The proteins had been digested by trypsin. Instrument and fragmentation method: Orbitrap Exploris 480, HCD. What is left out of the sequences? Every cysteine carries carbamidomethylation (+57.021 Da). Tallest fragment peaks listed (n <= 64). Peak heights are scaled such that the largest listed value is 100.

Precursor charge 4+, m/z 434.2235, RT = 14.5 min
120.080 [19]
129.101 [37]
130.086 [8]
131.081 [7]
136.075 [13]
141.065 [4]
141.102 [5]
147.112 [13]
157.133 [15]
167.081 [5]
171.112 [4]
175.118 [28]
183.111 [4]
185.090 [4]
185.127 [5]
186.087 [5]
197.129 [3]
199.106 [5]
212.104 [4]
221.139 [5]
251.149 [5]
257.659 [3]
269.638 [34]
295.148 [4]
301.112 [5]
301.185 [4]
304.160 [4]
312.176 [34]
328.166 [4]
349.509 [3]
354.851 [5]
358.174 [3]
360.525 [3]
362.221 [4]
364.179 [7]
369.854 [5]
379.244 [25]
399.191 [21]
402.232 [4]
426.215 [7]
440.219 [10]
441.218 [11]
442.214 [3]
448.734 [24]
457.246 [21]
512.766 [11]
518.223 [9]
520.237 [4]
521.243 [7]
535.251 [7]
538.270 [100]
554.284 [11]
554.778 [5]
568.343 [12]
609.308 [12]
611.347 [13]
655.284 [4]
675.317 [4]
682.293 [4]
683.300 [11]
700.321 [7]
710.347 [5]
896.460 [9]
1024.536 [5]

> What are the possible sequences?
KIHPTFGDQTAPEHR
Confidence: 99%

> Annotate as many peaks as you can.
538.270  y4
269.638  y4(2+)
312.176  y2
175.118  y1
379.244  b3
448.734  b8(2+)
120.080  imm. F
609.308  y5
512.766  b9(2+)
441.218  y3
554.284  b10-18(2+)
440.219  b8-17(2+)
518.223  int PTFGD
896.460  b8
521.243  y4-17
199.106  int PT
710.347  y6
251.149  int IH
301.112  int GDQ
554.778  b10-17(2+)
362.221  b3-17
295.148  y2-17
171.112  int PT-28

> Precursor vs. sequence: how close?
+0.2 ppm, based on a calculated m/z of 434.2234.

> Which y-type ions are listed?
y1, y2, y3, y4, y5 and y6.

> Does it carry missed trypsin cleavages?
1 in total, after K1.

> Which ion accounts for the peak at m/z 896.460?
The m/z 896.460 peak is b8, meaning the first 8 residues (KIHPTFGD), charge 1+.